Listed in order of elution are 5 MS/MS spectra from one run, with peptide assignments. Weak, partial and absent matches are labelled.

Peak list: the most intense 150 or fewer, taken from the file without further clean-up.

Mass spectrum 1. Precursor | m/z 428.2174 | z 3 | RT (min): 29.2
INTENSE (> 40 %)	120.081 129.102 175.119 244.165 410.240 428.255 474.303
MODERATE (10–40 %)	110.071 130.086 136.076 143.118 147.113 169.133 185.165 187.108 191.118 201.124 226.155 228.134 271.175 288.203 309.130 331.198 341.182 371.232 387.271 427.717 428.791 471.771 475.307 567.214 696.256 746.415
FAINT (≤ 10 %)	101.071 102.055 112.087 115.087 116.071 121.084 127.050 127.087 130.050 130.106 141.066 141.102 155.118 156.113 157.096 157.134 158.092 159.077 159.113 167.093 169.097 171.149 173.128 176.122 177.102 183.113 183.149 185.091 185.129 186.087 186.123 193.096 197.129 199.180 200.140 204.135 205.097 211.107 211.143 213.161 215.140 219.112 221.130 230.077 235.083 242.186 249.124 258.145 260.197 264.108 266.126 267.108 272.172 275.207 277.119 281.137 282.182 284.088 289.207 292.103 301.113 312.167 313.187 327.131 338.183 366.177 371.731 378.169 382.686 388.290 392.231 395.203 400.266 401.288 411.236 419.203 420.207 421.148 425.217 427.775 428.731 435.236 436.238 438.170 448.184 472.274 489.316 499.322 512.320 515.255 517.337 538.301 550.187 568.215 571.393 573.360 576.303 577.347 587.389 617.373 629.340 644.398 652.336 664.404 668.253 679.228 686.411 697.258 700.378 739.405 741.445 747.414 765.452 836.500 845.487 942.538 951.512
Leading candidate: [Carbamidomethyl]-NHEEEISVLR
ID confidence: low
Also possible: NH[Carbamidomethyl]EEEISVLR - very low
Localization is not certain.
Assigned peaks under the best match: E immonium (102.055) | H immonium (110.071) | R-NH3 immonium (112.087) | y(1)-NH3 (158.092) | y(1) (175.119) | y(1) isotope (176.122) | y(2)-NH3 (271.175) | a(2) (281.137) | y(2) (288.203) | y(2) isotope (289.207) | b(2)-NH3 (292.103) | b(2) (309.130) | y(3) (387.271) | b(3)-NH3 (421.148) | b(3) (438.170) | y(4) (474.303) | y(4) isotope (475.307) | b(4)-NH3 (550.187) | b(4) (567.214) | b(4) isotope (568.215) | y(5) (587.389) | b(5)-NH3 (679.228) | b(5) (696.256) | b(5) isotope (697.258)

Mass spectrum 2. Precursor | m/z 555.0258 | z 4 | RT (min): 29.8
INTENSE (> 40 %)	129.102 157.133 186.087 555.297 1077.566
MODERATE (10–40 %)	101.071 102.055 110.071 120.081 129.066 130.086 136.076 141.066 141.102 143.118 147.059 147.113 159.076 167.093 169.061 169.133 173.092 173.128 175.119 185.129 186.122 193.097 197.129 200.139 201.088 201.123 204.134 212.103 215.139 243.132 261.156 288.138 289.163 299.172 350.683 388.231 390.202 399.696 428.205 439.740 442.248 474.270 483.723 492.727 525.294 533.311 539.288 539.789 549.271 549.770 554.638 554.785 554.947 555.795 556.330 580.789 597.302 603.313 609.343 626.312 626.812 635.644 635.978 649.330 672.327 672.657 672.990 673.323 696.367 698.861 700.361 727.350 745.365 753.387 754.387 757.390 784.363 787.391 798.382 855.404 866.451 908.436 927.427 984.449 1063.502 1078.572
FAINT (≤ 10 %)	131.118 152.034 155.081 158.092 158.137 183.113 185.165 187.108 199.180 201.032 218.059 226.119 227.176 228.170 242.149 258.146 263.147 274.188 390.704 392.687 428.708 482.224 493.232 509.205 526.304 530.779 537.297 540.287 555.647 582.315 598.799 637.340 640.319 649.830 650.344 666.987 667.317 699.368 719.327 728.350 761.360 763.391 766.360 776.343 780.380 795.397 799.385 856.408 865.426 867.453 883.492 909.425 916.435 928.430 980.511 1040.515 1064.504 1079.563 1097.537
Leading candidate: ALQDAGHQVTVLE[Carbamidomethyl]ASDHVGGR
ID confidence: very low
Also possible: ALQDAGHQVTVLEASD[Carbamidomethyl]HVGGR - very low
Localization is not certain.
Assigned peaks under the best match: Q immonium (101.071) | H immonium (110.071) | a(2) (157.133) | y(1)-NH3 (158.092) | a(2) isotope (158.137) | y(1) (175.119) | b(2) (185.129) | y(5)++ (263.147) | y(3) (289.163) | y(4) (388.231) | y(8)++ (399.696) | b(5)-NH3 (482.224) | y(9)-H2O++ (483.723) | y(9)++ (492.727) | y(9)++ isotope (493.232) | y(5) (525.294) | y(10)++ (549.271) | y(10)++ isotope (549.770) | y(17)+++ (597.302) | y(11)++ (598.799) | y(18)+++ (635.644) | y(18)+++ isotope (635.978) | y(6) (640.319) | y(12)++ (649.330) | y(12)++ isotope (649.830) | y(13)++ (698.861) | y(13)++ isotope (699.368) | y(7) (727.350) | y(7) isotope (728.350) | y(8)-H2O (780.380) | y(8) (798.382) | y(8) isotope (799.385) | y(9) (984.449) | y(10) (1097.537)

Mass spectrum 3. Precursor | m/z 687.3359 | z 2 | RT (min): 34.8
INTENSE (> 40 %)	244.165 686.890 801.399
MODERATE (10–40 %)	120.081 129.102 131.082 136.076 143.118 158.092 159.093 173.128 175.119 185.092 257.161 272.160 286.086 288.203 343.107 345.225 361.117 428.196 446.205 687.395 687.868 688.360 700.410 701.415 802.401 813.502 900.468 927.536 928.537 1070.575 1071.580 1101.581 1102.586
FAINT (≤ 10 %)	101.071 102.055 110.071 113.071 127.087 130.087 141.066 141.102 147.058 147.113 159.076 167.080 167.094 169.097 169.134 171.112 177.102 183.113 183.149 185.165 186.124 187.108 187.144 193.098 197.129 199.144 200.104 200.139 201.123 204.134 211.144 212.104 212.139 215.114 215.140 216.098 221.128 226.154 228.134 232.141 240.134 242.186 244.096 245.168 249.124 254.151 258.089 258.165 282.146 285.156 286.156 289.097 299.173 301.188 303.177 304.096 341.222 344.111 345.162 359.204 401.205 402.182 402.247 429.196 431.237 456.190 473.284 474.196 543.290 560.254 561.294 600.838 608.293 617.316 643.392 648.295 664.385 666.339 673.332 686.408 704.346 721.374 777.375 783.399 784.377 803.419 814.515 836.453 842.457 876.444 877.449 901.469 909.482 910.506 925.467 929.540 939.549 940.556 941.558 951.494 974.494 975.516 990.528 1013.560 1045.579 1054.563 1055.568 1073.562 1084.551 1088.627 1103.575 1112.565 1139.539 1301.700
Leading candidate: [Carbamyl]-EMGIVPSWGGAAR
ID confidence: low
Also possible: none found
Assigned peaks: E immonium (102.055) | y(1)-NH3 (158.092) | W immonium (159.093) | y(1) (175.119) | internal GAA (200.104) | b(2)-H2O (286.086) | b(2) (304.096) | b(3)-H2O (343.107) | b(3)-H2O isotope (344.111) | b(3) (361.117) | y(8)++ (401.205) | internal PSWG (428.196) | internal PSWG isotope (429.196) | y(5) (431.237) | b(4)-H2O (456.190) | y(6) (617.316) | y(7) (704.346) | y(8)-NH3 (784.377) | y(8) (801.399) | y(8) isotope (802.401) | y(9) (900.468) | y(9) isotope (901.469) | y(10) (1013.560) | y(11) (1070.575) | y(11) isotope (1071.580)

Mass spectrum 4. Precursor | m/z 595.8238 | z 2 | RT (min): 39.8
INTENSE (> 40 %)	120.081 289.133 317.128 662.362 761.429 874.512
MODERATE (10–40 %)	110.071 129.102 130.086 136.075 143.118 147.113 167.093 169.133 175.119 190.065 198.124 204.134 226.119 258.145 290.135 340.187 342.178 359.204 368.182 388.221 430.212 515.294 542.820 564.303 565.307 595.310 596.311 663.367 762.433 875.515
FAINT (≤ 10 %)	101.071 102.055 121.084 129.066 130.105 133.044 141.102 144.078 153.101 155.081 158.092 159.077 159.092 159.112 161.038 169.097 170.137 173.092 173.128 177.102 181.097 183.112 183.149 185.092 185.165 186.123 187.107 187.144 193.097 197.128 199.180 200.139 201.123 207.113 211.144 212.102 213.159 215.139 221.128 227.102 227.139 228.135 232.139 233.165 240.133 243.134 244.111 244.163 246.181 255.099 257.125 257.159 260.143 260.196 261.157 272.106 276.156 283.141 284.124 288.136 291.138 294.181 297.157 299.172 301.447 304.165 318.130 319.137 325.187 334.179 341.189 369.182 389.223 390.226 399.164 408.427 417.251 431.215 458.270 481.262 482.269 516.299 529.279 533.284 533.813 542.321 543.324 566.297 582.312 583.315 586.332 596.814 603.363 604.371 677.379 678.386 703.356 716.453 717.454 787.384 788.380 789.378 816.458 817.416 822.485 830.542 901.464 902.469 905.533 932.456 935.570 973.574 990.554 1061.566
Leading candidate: [Carbamidomethyl]-C[Carbamidomethyl]VLVFGVPSR
ID confidence: moderate
Also possible: none found
Assigned peaks: F immonium (120.081) | F immonium isotope (121.084) | C(cam) immonium (133.044) | y(1)-NH3 (158.092) | internal VP-CO (169.133) | internal VP-CO isotope (170.137) | y(1) (175.119) | internal PS (185.092) | internal VL-CO (185.165) | a(1) (190.065) | internal VP (197.128) | internal VL (213.159) | a(2) (289.133) | a(2) isotope (290.135) | a(2) 2nd isotope (291.138) | internal VFG (304.165) | b(2) (317.128) | b(2) isotope (318.130) | y(3)-NH3 (342.178) | y(3) (359.204) | internal LVFG (417.251) | b(3) (430.212) | b(3) isotope (431.215) | y(4) (458.270) | y(5) (515.294) | y(5) isotope (516.299) | b(4) (529.279) | y(6) (662.362) | y(6) isotope (663.367) | y(7) (761.429) | y(7) isotope (762.433) | y(8) (874.512) | y(8) isotope (875.515) | y(9) (973.574)

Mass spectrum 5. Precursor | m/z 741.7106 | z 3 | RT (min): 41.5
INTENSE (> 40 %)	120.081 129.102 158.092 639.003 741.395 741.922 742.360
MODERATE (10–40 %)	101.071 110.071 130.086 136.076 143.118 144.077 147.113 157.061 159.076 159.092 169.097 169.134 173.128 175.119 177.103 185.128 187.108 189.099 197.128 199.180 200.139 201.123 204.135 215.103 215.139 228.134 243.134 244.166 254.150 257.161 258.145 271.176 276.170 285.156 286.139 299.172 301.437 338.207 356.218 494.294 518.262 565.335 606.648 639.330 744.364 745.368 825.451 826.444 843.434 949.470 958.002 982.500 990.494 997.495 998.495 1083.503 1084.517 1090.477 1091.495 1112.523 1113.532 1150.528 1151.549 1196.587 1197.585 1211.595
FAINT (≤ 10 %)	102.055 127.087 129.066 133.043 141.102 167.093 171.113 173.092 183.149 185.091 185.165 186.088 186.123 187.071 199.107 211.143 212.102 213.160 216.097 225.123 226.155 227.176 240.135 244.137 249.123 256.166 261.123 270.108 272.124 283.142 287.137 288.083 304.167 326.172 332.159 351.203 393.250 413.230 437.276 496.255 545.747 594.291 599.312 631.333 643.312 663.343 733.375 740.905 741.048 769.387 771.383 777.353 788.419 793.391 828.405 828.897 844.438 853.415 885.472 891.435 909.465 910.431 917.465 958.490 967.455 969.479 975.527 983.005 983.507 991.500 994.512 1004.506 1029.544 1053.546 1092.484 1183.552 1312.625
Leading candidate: EILVGDVGQTVDD[Carbamidomethyl]PYATFVK
ID confidence: moderate
Also possible: none found
Assigned peaks: Q immonium (101.071) | a(1) (102.055) | F immonium (120.081) | y(1)-H2O (129.102) | y(1)-NH3 (130.086) | Y immonium (136.076) | y(1) (147.113) | y(3)++ (197.128) | a(2) (215.139) | b(2)-H2O (225.123) | b(2) (243.134) | b(2) isotope (244.137) | internal VGD (272.124) | internal VGQ (285.156) | internal GQT (287.137) | internal PYA (332.159) | b(3)-H2O (338.207) | b(3) (356.218) | y(3) (393.250) | y(7)++ (413.230) | b(4)-H2O (437.276) | y(4) (494.294) | y(5) (565.335) | y(7) (825.451) | b(10)-H2O (994.512) | y(8) (997.495) | y(8) isotope (998.495) | y(9) (1112.523) | y(9) isotope (1113.532) | y(10) (1211.595)

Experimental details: Source species: Equus caballus. Recorded for this sample: material: embryo (conceptus). Digested with trypsin. Measured on Q Exactive HF (HCD).